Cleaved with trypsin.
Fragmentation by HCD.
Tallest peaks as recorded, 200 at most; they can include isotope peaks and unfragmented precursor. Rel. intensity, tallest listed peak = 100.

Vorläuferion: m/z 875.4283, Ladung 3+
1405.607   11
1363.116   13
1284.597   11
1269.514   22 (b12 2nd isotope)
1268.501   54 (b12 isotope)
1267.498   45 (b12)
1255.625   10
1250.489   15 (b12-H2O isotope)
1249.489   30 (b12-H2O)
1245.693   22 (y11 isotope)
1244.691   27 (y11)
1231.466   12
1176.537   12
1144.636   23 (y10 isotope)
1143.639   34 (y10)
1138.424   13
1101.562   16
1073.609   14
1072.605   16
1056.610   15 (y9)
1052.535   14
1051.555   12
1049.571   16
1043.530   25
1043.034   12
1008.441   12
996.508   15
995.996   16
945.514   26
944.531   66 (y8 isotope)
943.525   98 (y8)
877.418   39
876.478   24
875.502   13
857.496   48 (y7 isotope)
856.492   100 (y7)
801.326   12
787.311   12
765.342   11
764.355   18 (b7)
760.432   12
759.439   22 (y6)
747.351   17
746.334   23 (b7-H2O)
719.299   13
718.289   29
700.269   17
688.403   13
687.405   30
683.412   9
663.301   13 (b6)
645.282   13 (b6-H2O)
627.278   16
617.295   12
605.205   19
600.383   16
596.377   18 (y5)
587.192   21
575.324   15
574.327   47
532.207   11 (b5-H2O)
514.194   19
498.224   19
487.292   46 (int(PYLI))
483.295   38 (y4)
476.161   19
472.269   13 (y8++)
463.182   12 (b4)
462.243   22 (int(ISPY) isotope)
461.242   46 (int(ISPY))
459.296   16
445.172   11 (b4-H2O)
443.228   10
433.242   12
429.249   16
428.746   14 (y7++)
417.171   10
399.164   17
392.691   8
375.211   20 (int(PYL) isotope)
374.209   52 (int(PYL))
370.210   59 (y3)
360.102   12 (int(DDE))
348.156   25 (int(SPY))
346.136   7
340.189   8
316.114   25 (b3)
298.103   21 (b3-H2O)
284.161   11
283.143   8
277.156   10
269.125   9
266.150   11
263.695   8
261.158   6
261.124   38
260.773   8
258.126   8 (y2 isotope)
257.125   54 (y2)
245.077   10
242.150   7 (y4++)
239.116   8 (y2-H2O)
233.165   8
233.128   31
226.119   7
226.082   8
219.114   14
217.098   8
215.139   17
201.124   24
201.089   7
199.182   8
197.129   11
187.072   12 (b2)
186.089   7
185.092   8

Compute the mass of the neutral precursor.
The neutral mass is 2623.263 Da, from (m/z − 1.00728) × 3.

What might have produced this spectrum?
* EGEFSLTGSDDEITSISPYLIITH (confident)

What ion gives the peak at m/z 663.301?
m/z 663.301 corresponds to b6, i.e. the first 6 residues (EGEFSL), charge 1+.

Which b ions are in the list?
b2, b3, b4, b6, b7 and b12.

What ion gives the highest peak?
The peak at m/z 856.492 comes from y7, that is, the last 7 residues (PYLIITH), charge 1+.